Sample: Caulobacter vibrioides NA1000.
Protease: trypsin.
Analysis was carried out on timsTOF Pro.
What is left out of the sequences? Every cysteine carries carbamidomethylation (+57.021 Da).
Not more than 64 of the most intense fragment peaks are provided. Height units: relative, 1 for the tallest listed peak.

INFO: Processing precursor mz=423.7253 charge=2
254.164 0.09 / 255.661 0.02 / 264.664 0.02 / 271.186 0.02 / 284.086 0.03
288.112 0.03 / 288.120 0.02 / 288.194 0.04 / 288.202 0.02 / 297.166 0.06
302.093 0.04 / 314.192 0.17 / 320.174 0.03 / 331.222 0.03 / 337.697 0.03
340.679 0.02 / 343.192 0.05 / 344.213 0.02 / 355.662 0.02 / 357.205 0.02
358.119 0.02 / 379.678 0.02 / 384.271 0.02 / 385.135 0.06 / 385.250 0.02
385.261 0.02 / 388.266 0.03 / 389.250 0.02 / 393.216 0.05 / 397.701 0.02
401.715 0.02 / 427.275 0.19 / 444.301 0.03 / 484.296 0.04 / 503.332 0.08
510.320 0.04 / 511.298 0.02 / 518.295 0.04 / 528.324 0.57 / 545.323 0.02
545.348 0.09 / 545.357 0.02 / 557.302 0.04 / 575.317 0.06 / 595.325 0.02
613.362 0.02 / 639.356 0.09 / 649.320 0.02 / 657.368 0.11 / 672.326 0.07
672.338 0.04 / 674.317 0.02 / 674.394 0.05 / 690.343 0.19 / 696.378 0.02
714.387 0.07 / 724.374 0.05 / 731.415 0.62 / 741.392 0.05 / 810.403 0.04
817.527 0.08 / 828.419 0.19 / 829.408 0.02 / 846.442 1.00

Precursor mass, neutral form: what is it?
845.436 Da; that is (m/z − 1.00728) times 2.

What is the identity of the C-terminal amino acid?
That is arginine (R).

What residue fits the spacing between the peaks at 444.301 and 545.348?
The distance between the peaks is 101.047, which fits the residue mass of threonine (T), 101.048.

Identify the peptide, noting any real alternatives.
DGETRLR (99%)

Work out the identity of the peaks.
288.202 is y(2) +LR, 444.301 is y(3) +R, 545.348 is y(4) +T, 674.394 is y(5) +E, 337.697 is y(5)^2+, 731.415 is y(6) +G, 302.093 is b(3) +DGE, 672.326 is b(6) +TRL, 427.275 is y(3)-NH3, 528.324 is y(4)-NH3, 264.664 is y(4)-NH3^2+, 657.368 is y(5)-NH3, 714.387 is y(6)-NH3, 357.205 is y(6)-H2O^2+, 284.086 is b(3)-H2O, 385.135 is b(4)-H2O, 846.442 is precursor